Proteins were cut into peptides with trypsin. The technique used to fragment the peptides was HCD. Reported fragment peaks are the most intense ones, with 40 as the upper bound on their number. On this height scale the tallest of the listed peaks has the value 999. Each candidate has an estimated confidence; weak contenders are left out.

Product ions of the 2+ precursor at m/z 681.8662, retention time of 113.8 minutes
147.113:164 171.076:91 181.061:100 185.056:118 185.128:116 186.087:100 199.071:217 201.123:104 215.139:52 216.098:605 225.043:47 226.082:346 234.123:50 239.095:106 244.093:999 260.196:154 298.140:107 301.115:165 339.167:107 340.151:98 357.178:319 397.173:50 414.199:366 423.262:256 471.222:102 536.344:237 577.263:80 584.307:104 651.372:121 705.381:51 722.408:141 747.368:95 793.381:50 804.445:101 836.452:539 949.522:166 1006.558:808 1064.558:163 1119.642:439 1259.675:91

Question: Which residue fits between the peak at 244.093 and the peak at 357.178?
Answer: The spacing comes out at 113.085. That corresponds to leucine or isoleucine (L/I), residue mass 113.084.

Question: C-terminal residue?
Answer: It is lysine (K).

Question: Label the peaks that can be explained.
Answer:
  147.113 y1
  186.087 int. NA
  216.098 a2
  226.082 b2-18
  244.093 b2
  260.196 y2
  301.115 int. NAD
  339.167 b3-18
  340.151 b3-17
  357.178 b3
  397.173 b4-17
  414.199 b4
  423.262 y3
  536.344 y4
  651.372 y5
  705.381 y6-17
  722.408 y6
  836.452 y7
  1006.558 y9
  1119.642 y10

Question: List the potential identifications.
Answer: NELGINADLYLK [firm]

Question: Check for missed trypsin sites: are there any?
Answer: No, none.